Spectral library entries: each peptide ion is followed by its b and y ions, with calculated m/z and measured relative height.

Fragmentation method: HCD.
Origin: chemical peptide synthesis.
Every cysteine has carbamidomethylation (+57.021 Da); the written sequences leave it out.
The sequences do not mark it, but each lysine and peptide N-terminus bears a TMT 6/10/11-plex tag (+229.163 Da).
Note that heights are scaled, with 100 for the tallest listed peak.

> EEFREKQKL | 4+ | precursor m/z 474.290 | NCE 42
132.102 6 y1
359.213 53 b1
396.216 6 b4^2
420.612 3 y6^3
426.580 3 b6^3
460.737 3 b5^2
469.634 55 y7^3
487.842 21 y4^2
488.255 100 b2
489.360 31 y2
512.648 9 y8^3
552.363 25 y5^2
617.418 14 y3
635.324 18 b3
639.366 5 b6^2
703.396 5 b7^2
920.468 3 b5

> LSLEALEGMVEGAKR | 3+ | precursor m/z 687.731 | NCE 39
175.119 46 y1
266.692 2 y2^2
302.211 3 y3^2
330.721 100 y4^2
343.254 59 b1
395.243 9 y5^2
430.286 32 b2
444.777 11 y6^2
510.297 5 y7^2
532.377 3 y2
538.808 83 y8^2
543.370 23 b3
603.329 14 y9^2
603.414 2 y3
659.871 16 y10^2
672.413 61 b4
695.390 44 y11^2
743.450 71 b5
759.911 18 y12^2
789.478 19 y5
816.453 14 y13^2
856.534 27 b6
859.969 43 y14^2
888.546 12 y6
944.037 16 b14^2
985.577 20 b7
1019.587 4 y7
1042.598 23 b8
1076.608 17 y8
1173.639 9 b9
1205.651 10 y9
1272.707 2 b10
1318.735 4 y10
1389.772 4 y11
1401.750 3 b11
1518.815 3 y12

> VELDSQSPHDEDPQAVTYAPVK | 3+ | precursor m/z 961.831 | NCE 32
329.239 10 b1
376.276 40 y1
458.281 7 b2
475.344 4 y2
572.397 100 y3
611.817 12 b9^2
643.434 35 y4
651.885 5 y10^2
669.330 25 b10^2
686.392 23 b4
733.852 21 b11^2
773.424 5 b5
791.365 99 b12^2
806.497 21 y5
839.892 7 b13^2
901.483 16 b6
903.921 35 b14^2
907.545 44 y6
939.439 37 b15^2
948.489 6 y15^2
988.515 31 b7
988.974 16 b16^2
1006.613 16 y7
1039.497 4 b17^2
1077.651 10 y8
1156.548 5 b19^2
1205.709 2 y9
1222.627 2 b9
1302.762 21 y10
1337.653 2 b10
1581.723 7 b12

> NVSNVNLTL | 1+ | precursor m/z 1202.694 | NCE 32
344.213 45 b1
443.282 54 b2
530.314 37 b3
644.357 100 b4
743.425 74 b5
857.468 95 b6
970.552 51 b7
1071.600 27 b8

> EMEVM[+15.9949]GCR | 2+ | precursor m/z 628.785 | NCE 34
175.119 66 y1
335.150 8 y2
359.213 57 b1
392.171 14 y3
490.253 18 b2
619.296 100 b3
638.275 16 y5
718.364 64 b4
865.400 30 b5
898.358 13 y7
922.421 9 b6
1082.452 10 b7

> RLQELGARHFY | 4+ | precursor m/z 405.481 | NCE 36
182.081 53 y1
193.639 12 b1^2
250.181 6 b2^2
314.211 22 b3^2
329.150 11 y2
378.732 47 b4^2
385.238 100 b8^3
386.271 5 b1
430.925 19 b9^3
435.274 16 b5^2
463.785 65 b6^2
499.303 59 b7^2
577.354 90 b8^2
750.368 14 y6
756.457 12 b4
926.562 17 b6
997.599 20 b7

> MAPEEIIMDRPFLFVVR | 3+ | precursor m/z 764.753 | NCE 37
175.119 100 y1
274.187 8 y2
361.211 56 b1
373.256 4 y3
432.248 68 b2
439.268 4 y7^2
517.319 100 y8^2
520.324 8 y4
574.832 4 y9^2
633.408 8 y5
640.353 4 y10^2
658.343 28 b4
696.895 4 y11^2
708.365 24 b10^2
753.437 32 y12^2
780.477 8 y6
787.386 92 b5
817.958 16 y13^2
830.425 16 b12^2
877.529 80 y7
882.479 4 y14^2
886.967 32 b13^2
900.470 44 b6
931.006 48 y15^2
960.502 52 b14^2
966.524 36 y16^2
1010.036 36 b15^2
1013.554 16 b7
1033.630 12 y8
1059.570 24 b16^2
1259.621 20 b9

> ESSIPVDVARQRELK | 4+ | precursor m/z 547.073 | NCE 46
359.213 26 b1
376.276 30 y1
387.755 1 y4^2
410.261 20 y8^3
446.245 38 b2
451.785 3 y5^2
489.360 13 y2
513.977 5 y11^3
529.835 2 y6^2
533.277 100 b3
565.354 2 y7^2
614.888 8 y8^2
646.361 33 b4
672.401 4 y9^2
706.391 1 b11^2
721.936 2 y10^2
770.462 6 y11^2
957.509 3 b7

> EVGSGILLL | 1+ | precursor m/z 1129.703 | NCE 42
245.186 1 y2
359.213 100 b1
458.281 25 b2
515.303 25 b3
602.335 37 b4
659.356 78 b5
772.440 18 b6
885.524 4 b7

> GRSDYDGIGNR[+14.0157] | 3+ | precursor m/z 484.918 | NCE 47
189.135 100 y1
222.150 35 b2^2
265.666 8 b3^2
287.192 81 b1
303.178 6 y2
323.180 91 b4^2
360.199 49 y3
404.711 4 b5^2
462.225 46 b6^2
473.283 14 y4
490.735 21 b7^2
530.305 72 y5
645.331 19 y6
808.415 12 b5
923.442 9 b6
980.464 5 b7
1010.454 4 y9

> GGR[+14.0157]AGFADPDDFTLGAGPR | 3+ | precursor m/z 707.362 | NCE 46
175.119 14 y1
229.130 2 y5^2
257.669 6 b3^2
272.172 10 y2
285.672 1 y6^2
287.192 4 b1
321.698 3 b5^2
329.193 11 y3
344.213 11 b2
395.232 4 b6^2
400.230 7 y4
430.751 5 b7^2
457.252 21 y5
467.243 1 y9^2
488.264 100 b8^2
570.336 14 y6
594.304 8 b10^2
642.388 1 b5
651.817 26 b11^2
671.383 11 y7
725.352 3 b12^2
818.452 22 y8
860.494 1 b7
933.479 12 y9
975.521 8 b8
1048.506 4 y10
1145.559 18 y11
1302.628 1 b11